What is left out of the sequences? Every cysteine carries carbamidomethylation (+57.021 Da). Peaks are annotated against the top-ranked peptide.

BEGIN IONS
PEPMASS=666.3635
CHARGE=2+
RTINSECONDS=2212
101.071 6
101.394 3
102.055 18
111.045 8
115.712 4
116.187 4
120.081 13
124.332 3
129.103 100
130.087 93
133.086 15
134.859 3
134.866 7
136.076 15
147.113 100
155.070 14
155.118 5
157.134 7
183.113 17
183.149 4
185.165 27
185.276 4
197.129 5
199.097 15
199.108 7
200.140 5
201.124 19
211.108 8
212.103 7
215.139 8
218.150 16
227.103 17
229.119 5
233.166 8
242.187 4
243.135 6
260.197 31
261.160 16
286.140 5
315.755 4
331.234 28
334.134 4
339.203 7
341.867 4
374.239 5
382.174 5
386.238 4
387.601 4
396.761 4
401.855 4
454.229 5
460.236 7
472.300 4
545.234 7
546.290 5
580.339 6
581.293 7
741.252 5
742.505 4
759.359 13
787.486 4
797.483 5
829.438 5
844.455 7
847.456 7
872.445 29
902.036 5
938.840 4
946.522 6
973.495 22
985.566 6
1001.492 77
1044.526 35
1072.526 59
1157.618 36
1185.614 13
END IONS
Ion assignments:
- 147.113: y1
- 260.197: y2
- 331.234: y3
- 787.486: y7
- 472.300: y8^2+
- 580.339: y10^2+
- 545.234: b5
- 759.359: b7
- 872.445: b8
- 1001.492: b9
- 1072.526: b10
- 1185.614: b11
- 129.103: y1-H2O
- 130.087: y1-NH3
- 242.187: y2-H2O
- 844.455: a8
- 973.495: a9
- 1044.526: a10
- 1157.618: a11
- 197.129: LT-H2O internal
- 215.139: LT internal
- 243.135: LE internal
- 102.055: immonium E
Assignment: GDTDRLTLEALK (near certain)
Modified residues: none | Formula: C56H98N16O21 | Calculated monoisotopic mass: 1330.7092 Da | Error: +2.4 ppm | Bonds covered: 8 of 11 | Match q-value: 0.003 | Organism: Mus musculus | Precursor neutral mass: 1330.712 Da

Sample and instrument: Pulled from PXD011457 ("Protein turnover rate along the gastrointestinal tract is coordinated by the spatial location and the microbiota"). Organism: Mus musculus. The study measures protein turnover and expression of intestinal epithelial cell proteins in mice by in vivo stable isotope labelling over time. Five intestinal segments are compared, and germ-free mice are compared with conventionally raised mice. Sample conditions: treatment: germ-free. Proteolysis was carried out with trypsin. Acquired with HCD fragmentation.